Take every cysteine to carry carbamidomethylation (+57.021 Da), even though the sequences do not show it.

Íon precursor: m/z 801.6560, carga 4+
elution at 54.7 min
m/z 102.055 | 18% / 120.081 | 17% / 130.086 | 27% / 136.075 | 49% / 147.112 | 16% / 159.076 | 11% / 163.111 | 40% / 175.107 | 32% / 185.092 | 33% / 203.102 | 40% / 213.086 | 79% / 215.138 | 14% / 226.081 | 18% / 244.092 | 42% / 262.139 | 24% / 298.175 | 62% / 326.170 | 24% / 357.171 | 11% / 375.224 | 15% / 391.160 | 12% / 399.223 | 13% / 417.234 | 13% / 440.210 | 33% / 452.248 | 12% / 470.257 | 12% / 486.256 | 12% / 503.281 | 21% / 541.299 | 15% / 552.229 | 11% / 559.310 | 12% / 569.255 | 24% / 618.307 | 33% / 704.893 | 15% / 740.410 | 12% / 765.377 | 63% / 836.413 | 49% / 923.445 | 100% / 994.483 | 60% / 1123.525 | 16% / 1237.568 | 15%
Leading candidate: TTLTAAITK(+42.01)VLHDAYPDINEASAFDQIDK
Estimated probability: 0.99
Elemental formula: C142H223N35O49
Calculated mass: 3202.6034 Da
Mass error: -2.6 ppm
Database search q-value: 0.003
Protein match: Elongation factor Tu-1 (tuf1, P40174)
Residues: 26-54
Observed mass: 3202.595 Da
Order not shown by the fragments: L3-T4, I7-I18
Marked peaks:
ion	m/z
y1	147.112
y2	262.139
y3	375.224
y4	503.281
y5	618.307
y6	765.377
y7	836.413
y8	923.445
y9	994.483
y10	1123.525
y11	1237.568
b2	203.102
b4	417.234
b6	559.310
y1-NH3	130.086
y4-NH3	486.256
b2-H2O	185.092
b3-H2O	298.175
b4-H2O	399.223
b5-H2O	470.257
b6-H2O	541.299
a2	175.107
internal AS	159.076
internal PD	213.086
internal TL	215.138
internal NE-H2O	226.081
internal NE	244.092
internal PDI	326.170
internal FDQ	391.160
internal PDIN	440.210
internal PDINE	569.255
immonium E	102.055
immonium F	120.081
immonium Y	136.075

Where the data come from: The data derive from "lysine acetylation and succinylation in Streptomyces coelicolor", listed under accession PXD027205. The biological material was derived from Streptomyces coelicolor. Sample conditions: strain: M145; material: mycelium cells; medium: TSB with 50 mM glucose; time: log phase, 2 days. Cleavage enzyme: trypsin. Instrument: Q Exactive HF-X, HCD.